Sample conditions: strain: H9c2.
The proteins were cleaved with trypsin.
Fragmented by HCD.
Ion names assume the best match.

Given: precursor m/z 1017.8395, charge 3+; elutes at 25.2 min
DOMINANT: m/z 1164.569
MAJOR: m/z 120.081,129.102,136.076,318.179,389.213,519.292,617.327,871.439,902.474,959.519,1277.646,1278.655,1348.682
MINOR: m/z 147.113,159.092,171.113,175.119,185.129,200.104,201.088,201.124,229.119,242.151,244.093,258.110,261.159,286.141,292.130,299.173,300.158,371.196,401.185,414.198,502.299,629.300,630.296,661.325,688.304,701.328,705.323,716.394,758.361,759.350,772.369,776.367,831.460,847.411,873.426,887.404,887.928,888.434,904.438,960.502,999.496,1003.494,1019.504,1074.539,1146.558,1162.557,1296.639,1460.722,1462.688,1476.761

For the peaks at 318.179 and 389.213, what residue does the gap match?
The two peaks differ by 71.034; this matches alanine (A), residue mass 71.037.

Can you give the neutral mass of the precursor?
M = (m/z − 1.00728) × 3 = 3050.497 Da.

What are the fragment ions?
imm. F: 120.08
y1-H2O+: 129.10
imm. Y: 136.08
y1+: 147.11
imm. W: 159.09
b2+: 171.11
int. AI: 185.13
int. QA: 200.10
int. EA: 201.09
int. DI-CO: 201.12
int. DI: 229.12
int. LQ: 242.15
int. QD: 244.09
int. GEA: 258.11
y2+: 261.16
int. DGL: 286.14
int. QY: 292.13
int. AVQ: 299.17
b3+: 300.16
y3+: 318.18
b4+: 371.20
y4+: 389.21
int. DWV: 401.19
int. QDGL: 414.20
y5+: 502.30
y6+: 617.33
b6+: 630.30
b7+: 701.33
y7+: 716.39
b8+: 772.37
b9+: 871.44
y8+: 902.47
b10+: 999.50
y10-H2O+: 1146.56
b11+: 1162.56
y10+: 1164.57
y11+: 1277.65
y11+ M+1: 1278.66
y12+: 1348.68
y27-H2O++: 1460.72
b14+: 1462.69
y13+: 1476.76

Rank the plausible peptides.
LGEAMQAAVQYQDGLQAIFDWVDIAGNK (0.99)

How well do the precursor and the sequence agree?
We calculate m/z 1017.8342, so the error is +5.2 ppm.

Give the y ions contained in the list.
y1, y2, y3, y4, y5, y6, y7, y8, y10, y11, y12 and y13.

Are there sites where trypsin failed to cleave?
Zero missed sites.